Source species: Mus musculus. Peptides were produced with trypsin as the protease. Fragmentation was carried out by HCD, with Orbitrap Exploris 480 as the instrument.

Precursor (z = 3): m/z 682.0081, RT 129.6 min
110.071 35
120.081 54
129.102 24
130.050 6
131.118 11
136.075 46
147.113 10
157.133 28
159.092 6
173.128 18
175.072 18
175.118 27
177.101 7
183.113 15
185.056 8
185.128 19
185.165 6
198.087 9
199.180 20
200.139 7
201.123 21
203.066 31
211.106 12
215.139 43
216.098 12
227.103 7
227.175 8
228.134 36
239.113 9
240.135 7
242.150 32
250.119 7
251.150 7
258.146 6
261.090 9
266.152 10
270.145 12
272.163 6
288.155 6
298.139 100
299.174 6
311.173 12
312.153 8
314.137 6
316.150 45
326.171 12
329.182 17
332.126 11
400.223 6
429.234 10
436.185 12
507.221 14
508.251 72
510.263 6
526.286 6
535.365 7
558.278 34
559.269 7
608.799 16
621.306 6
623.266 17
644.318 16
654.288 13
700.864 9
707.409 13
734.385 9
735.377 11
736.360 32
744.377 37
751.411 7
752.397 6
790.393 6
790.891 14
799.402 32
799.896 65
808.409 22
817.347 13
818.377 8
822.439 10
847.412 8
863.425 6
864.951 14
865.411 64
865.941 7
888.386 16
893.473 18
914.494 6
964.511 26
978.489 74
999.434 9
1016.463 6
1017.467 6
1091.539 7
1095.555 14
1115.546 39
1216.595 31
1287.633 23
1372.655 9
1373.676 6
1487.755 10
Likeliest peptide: DSLIQSLATHLELDGFER
Confidence: good, 90%
Formula: C89H142N24O31
Calculated mass: 2043.0273 Da
Error: -12.1 ppm
Cleavages seen: 13 of 17
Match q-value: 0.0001
Protein: DNA repair protein RAD50 (Rad50, P70388)
Protein's organism: Mus musculus
Residues the ladder does not order: D1-S2, L13-D14, G15-E17
Interpreted peaks:
110.071 Imm-H
120.081 Imm-F
173.128 internal SL-CO
175.072 a2+
175.118 y1+
183.113 internal SL-H2O
185.056 b2-H2O+
198.087 internal QS-H2O
199.180 internal LI-CO
201.123 internal SL
203.066 b2+
216.098 internal QS
227.175 internal LI
239.113 internal TH
251.150 internal HL
288.155 a3+
298.139 b3-H2O+
311.173 internal IQS-H2O
316.150 b3+
329.182 internal IQS
429.234 b4+
508.251 y4+
558.278 y9++
608.799 y10++
644.318 b6+
700.864 y12++
735.377 y13-H2O++
736.360 y6+
744.377 y13++
799.402 y14-H2O++
799.896 y14-NH3++
808.409 y14++
864.951 y15++
865.411 y7+
978.489 y8+
1115.546 y9+
1216.595 y10+
1287.633 y11+
1487.755 y13+
Another precursor seems to contribute: ALGFPESLVIQAYFAC[Carbamidomethyl]EK (3+), giving y1+ 147.113, b2+ 185.128, b3+ 242.150, y3+ 436.185, y4+ 507.221, y5+ 654.288, y7+ 888.386, b9+ 914.494